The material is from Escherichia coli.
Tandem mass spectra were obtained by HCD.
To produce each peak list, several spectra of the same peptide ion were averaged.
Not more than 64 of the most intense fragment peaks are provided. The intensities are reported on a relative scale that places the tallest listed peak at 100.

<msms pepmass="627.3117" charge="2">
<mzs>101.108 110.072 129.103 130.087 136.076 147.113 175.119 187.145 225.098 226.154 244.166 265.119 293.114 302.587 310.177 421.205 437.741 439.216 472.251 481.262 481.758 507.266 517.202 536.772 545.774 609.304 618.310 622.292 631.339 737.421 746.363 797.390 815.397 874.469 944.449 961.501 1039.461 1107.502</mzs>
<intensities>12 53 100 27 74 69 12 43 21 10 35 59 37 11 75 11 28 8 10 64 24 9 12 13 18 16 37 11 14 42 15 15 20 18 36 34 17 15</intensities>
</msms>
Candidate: YESHGKLEYK
Assignment confidence: 0.99
Theoretical neutral mass: 1252.6088 Da | Share of listed intensity explained: 83%
Annotation: 147.113 is y1, 310.177 is y2, 439.216 is y3, 737.421 is y6, 874.469 is y7, 437.741 is y7²⁺, 961.501 is y8, 481.262 is y8²⁺, 545.774 is y9²⁺, 293.114 is b2, 517.202 is b4, 815.397 is b7, 944.449 is b8, 1107.502 is b9, 129.103 is y1-H2O, 130.087 is y1-NH3, 421.205 is y3-H2O, 472.251 is y8-H2O²⁺, 536.772 is y9-H2O²⁺, 797.390 is b7-H2O, 265.119 is a2, 618.310 is p-H2O²⁺, 225.098 is SH internal, 101.108 is immonium K, 110.072 is immonium H, 136.076 is immonium Y, 481.758 is y8²⁺+i